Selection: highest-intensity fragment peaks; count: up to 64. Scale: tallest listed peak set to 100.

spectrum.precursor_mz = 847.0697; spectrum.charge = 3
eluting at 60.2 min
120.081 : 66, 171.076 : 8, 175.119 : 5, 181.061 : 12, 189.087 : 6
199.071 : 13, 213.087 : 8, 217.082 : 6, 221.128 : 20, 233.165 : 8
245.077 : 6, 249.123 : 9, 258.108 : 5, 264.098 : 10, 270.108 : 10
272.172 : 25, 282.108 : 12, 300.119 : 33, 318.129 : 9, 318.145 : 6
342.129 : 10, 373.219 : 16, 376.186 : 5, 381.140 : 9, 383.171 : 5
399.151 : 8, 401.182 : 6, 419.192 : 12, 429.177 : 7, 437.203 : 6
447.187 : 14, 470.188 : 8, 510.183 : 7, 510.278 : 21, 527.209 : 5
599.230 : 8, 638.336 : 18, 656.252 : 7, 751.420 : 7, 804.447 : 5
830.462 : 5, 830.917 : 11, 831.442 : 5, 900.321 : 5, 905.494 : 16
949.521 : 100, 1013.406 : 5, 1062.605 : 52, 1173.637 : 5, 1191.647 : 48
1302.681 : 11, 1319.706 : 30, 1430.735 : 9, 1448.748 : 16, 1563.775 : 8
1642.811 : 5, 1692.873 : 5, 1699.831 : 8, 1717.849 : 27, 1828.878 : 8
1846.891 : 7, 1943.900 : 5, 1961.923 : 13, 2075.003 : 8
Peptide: ESTFLDEGPDEQEITPLQHTPR
Probability correct: 99%
Close rivals: -
Modifications: none
Elemental formula: C109H167N29O41
Precursor mass error: -0.1 ppm
Share of listed intensity explained: 82%
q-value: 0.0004
Order not fixed by the main ion series: E1-S2, T15-P16
Ion assignments:
120.081 : 66 = imm(F), 171.076 : 8 = n/a, 175.119 : 5 = y1, 181.061 : 12 = n/a, 189.087 : 6 = a2
199.071 : 13 = b2-18, 213.087 : 8 = int PD, 217.082 : 6 = b2, 221.128 : 20 = int TF-28, 233.165 : 8 = n/a
245.077 : 6 = int DE, 249.123 : 9 = int TF, 258.108 : 5 = int EQ, 264.098 : 10 = n/a, 270.108 : 10 = int GPD
272.172 : 25 = y2, 282.108 : 12 = n/a, 300.119 : 33 = b3-18, 318.129 : 9 = b3, 318.145 : 6 = n/a
342.129 : 10 = int PDE, 373.219 : 16 = y3, 376.186 : 5 = int FLD, 381.140 : 9 = n/a, 383.171 : 5 = n/a
399.151 : 8 = int DEGP, 401.182 : 6 = n/a, 419.192 : 12 = n/a, 429.177 : 7 = n/a, 437.203 : 6 = n/a
447.187 : 14 = b4-18, 470.188 : 8 = int PDEQ, 510.183 : 7 = n/a, 510.278 : 21 = y4, 527.209 : 5 = n/a
599.230 : 8 = int PDEQE, 638.336 : 18 = y5, 656.252 : 7 = n/a, 751.420 : 7 = y6, 804.447 : 5 = n/a
830.462 : 5 = y7-18, 830.917 : 11 = y14^2+, 831.442 : 5 = y7-17, 900.321 : 5 = n/a, 905.494 : 16 = n/a
949.521 : 100 = y8, 1013.406 : 5 = n/a, 1062.605 : 52 = y9, 1173.637 : 5 = y10-18, 1191.647 : 48 = y10
1302.681 : 11 = y11-17, 1319.706 : 30 = y11, 1430.735 : 9 = y12-18, 1448.748 : 16 = y12, 1563.775 : 8 = y13
1642.811 : 5 = y14-18, 1692.873 : 5 = n/a, 1699.831 : 8 = y15-18, 1717.849 : 27 = y15, 1828.878 : 8 = y16-18
1846.891 : 7 = y16, 1943.900 : 5 = y17-18, 1961.923 : 13 = y17, 2075.003 : 8 = y18

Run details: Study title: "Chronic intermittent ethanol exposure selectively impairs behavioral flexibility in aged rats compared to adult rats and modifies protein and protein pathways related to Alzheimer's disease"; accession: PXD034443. The sample material stems from Rattus norvegicus. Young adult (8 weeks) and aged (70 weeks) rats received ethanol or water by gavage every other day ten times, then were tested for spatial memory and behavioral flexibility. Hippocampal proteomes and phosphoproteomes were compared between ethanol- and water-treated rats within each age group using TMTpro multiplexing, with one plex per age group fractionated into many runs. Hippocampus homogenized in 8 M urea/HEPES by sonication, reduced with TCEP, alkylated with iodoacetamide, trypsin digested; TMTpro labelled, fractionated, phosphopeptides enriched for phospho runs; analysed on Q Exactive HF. Experimental condition: material: hippocampus; time: young adult (8 weeks old at start); tmt mix: ethanol gavage and water gavage rats; fraction: 23. The protease here was trypsin. Mass spectrometer used: Q Exactive HF.